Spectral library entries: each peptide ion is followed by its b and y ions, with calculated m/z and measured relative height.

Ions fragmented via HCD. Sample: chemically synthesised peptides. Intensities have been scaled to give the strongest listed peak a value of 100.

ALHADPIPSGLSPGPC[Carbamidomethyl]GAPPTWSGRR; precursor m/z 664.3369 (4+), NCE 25
175.119 1 y1
254.629 1 b5²⁺
303.156 4 b6²⁺
322.187 3 b3
359.698 2 b7²⁺
393.224 4 b4
408.224 1 b8²⁺
430.230 1 y7²⁺
447.888 9 y12³⁺
451.740 1 b9²⁺
466.895 3 y13³⁺
478.757 2 y8²⁺
480.251 5 b10²⁺
499.246 82 y14³⁺
508.251 14 b5
528.256 18 y15³⁺
536.793 5 b11²⁺
542.786 3 y10²⁺
580.309 9 b12²⁺
605.304 18 b6
622.801 1 y11²⁺
646.320 69 y19³⁺
657.346 1 b14²⁺
671.328 14 y12²⁺
699.838 13 y13²⁺
718.388 55 b7
748.365 100 y14²⁺
791.881 26 y15²⁺
848.423 2 y16²⁺
849.917 1 b18²⁺
876.934 7 y17²⁺
902.473 2 b9
920.450 9 y18²⁺
959.495 12 b10
968.976 27 y19²⁺
1072.579 5 b11
1159.611 9 b12

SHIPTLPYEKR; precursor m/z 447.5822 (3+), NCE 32
175.119 17 y1
225.098 73 b2
268.645 1 b5²⁺
298.164 1 y4²⁺
303.214 22 y2
338.182 83 b3
346.690 52 y5²⁺
403.232 3 y6²⁺
432.257 17 y3
435.235 1 b4
453.756 1 y7²⁺
502.282 11 y8²⁺
536.283 21 b5
558.824 2 y9²⁺
595.320 39 y4
649.367 6 b6
692.373 100 y5
805.457 7 y6
906.504 8 y7
1003.557 2 y8

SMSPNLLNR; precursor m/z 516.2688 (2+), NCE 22
175.119 2 y1
219.080 52 b2
289.162 6 y2
306.112 36 b3
315.190 1 y5²⁺
363.716 58 y6²⁺
402.246 11 y3
403.165 1 b4
407.233 100 y7²⁺
472.753 3 y8²⁺
515.330 5 y4
517.208 1 b5
629.373 4 y5
630.292 2 b6
726.426 57 y6
743.376 1 b7
813.458 66 y7
857.419 1 b8
944.498 1 y8